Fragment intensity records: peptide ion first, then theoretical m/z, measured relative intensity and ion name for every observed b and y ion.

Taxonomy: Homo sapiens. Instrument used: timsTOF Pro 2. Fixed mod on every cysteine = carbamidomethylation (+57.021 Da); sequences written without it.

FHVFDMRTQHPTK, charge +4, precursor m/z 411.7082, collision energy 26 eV
- [248.160, 437] (y2+)
- [285.135, 1000] (b2+)
- [305.669, 990] (y5++)
- [345.213, 281] (y3+)
- [384.203, 515] (b3+)
- [434.243, 442] (y7++)
- [499.764, 694] (y8++)
- [630.811, 835] (y10++)
- [646.298, 685] (b5+)
- [749.356, 141] (b12++)
- [777.339, 515] (b6+)

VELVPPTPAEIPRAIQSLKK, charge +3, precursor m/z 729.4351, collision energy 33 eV
- [275.208, 513] (y2+)
- [342.202, 1000] (b3+)
- [441.271, 722] (b4+)
- [538.324, 428] (b5+)
- [635.376, 315] (b6+)
- [736.424, 877] (b7+)
- [776.464, 610] (y14++)
- [824.991, 412] (y15++)
- [856.491, 401] (b16++)
- [873.517, 989] (y16++)
- [923.051, 706] (y17++)
- [979.594, 642] (y18++)
- [1153.742, 396] (y10+)

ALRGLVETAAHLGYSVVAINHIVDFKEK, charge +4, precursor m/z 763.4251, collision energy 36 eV
- [551.319, 627] (y4+)
- [560.317, 395] (b11++)
- [616.859, 562] (b12++)
- [621.846, 692] (y10++)
- [657.364, 281] (y11++)
- [666.346, 492] (y5+)
- [706.898, 492] (y12++)
- [739.446, 384] (b7+)
- [756.433, 800] (y13++)
- [765.414, 508] (y6+)
- [770.418, 887] (b15++)
- [799.949, 368] (y14++)
- [869.486, 665] (b17++)
- [878.498, 514] (y7+)
- [881.480, 530] (y15++)
- [905.005, 1000] (b18++)
- [909.991, 611] (y16++)
- [911.531, 406] (b9+)
- [966.533, 454] (y17++)
- [982.568, 178] (b10+)
- [1018.568, 519] (b20++)
- [1433.782, 638] (y26++)

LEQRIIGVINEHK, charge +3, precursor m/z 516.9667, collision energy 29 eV
- [243.134, 221] (b2+)
- [264.150, 228] (b4++)
- [284.172, 205] (y2+)
- [320.674, 234] (y5++)
- [405.745, 275] (b7++)
- [413.214, 130] (y3+)
- [455.279, 301] (b8++)
- [527.257, 719] (y4+)
- [527.294, 768] (b4+)
- [589.854, 158] (y10++)
- [633.364, 350] (b11++)
- [640.341, 312] (y5+)
- [640.378, 411] (b5+)
- [653.883, 632] (y11++)
- [718.404, 634] (y12++)
- [739.410, 346] (y6+)
- [753.462, 225] (b6+)
- [796.431, 1000] (y7+)
- [810.483, 692] (b7+)
- [909.515, 312] (y8+)
- [909.552, 158] (b8+)
- [1022.599, 150] (y9+)
- [1265.721, 174] (b11+)

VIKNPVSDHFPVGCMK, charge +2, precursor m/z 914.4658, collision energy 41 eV
- [341.255, 182] (b3+)
- [455.298, 580] (b4+)
- [651.419, 984] (b6+)
- [691.327, 317] (y6+)
- [975.454, 428] (y8+)
- [990.537, 770] (b9+)
- [1137.605, 556] (b10+)
- [1177.513, 460] (y10+)
- [1373.634, 1000] (y12+)